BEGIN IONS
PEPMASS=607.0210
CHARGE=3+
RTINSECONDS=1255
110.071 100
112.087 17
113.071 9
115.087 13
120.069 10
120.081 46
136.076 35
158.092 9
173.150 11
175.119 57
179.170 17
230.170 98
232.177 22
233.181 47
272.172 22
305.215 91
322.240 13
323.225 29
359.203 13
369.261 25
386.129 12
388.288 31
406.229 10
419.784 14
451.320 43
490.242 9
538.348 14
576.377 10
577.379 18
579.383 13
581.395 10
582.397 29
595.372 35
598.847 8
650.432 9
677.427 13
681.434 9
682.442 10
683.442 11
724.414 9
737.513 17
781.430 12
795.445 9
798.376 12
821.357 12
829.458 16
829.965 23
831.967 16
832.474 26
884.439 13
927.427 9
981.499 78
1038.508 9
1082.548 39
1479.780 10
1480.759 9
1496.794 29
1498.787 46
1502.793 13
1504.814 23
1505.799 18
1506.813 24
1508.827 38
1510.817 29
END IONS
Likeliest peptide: [TMTpro]-K[TMTpro]TPCGEGSK[TMTpro]
Confidence: very strong
Mods: a TMTpro tag on the N-terminus, a TMTpro tag on K1 and a TMTpro tag on K9
Bond coverage: 8 of 8
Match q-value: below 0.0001
Protein match: Small ribosomal subunit protein uS10 (RPS20, P60866)
Residues: 67-75
Neutral mass: 1818.041 Da
Ion assignments:
ion	m/z
y1	451.32
y2	538.35
y3	595.37
y4	724.41
y5	781.43
y6	884.44
y7	981.50
y8	1082.55
b1	737.51
b1++	369.26
b2++	419.78
tag ion	305.22

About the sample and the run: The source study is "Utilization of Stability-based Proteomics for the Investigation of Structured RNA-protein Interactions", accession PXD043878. The sample was obtained from Homo sapiens. The sample: strain: LNCaP; material: nuclear lysate. Digestion of the proteins employed trypsin. Mass spectrometer Orbitrap Exploris 480, fragmentation HCD.